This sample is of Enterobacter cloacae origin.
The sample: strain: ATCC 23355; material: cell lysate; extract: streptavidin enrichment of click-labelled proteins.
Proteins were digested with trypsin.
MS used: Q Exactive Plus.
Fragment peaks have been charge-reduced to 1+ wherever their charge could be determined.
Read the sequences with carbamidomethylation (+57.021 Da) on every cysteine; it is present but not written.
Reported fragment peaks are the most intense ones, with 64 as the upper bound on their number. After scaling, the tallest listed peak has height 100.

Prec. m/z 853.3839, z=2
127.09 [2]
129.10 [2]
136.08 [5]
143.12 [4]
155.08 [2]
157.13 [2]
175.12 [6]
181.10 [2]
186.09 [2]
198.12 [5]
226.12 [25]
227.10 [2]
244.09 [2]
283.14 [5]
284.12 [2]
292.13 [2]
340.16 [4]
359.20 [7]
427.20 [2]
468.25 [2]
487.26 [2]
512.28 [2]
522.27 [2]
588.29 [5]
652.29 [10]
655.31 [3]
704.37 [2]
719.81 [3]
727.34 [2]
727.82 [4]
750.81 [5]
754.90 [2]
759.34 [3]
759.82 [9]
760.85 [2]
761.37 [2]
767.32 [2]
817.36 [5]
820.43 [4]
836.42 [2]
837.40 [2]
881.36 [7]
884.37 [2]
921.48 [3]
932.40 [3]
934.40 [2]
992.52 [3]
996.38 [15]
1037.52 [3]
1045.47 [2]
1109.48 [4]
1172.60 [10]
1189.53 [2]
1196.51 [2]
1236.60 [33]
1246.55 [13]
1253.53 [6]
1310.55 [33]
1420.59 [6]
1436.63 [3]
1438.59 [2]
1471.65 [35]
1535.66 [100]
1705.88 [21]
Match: GIPQGGSIDNDGSM[Oxidation]WR
ID confidence: 0.98
Could also be: none
Mods: oxidation on M14
Molecular formula: C70H108N22O26S
Precursor mass error: +0.4 ppm
Explained intensity: 67%
Cleavages seen: 11 of 15
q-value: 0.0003
Species: Enterobacter cloacae
Measured neutral mass: 1704.753 Da
Annotated peaks: y(14) 1535.66, y(14)-CH4SO 1471.65, y(12) 1310.55, internal PQ 226.12, y(8) 996.38, y(12)-CH4SO 1246.55, y(5) 652.29, y(14)-NH3²⁺ 759.82, y(7) 881.36, y(1) 175.12, y(13)-H2O 1420.59, y(11) 1253.53, internal PQ-CO 198.12, internal PQG 283.14, y(5)-CH4SO 588.29, y(7)-CH4SO 817.36, a(2) 143.12, y(9) 1109.48, internal PQGG 340.16, y(14)-H2O²⁺ 759.34, y(13)²⁺ 719.81, y(6) 767.32, y(9)-CH4SO 1045.47, y(10) 1196.51, y(11)-CH4SO 1189.53, internal QG 186.09, y(13) 1438.59, internal PQGGS 427.20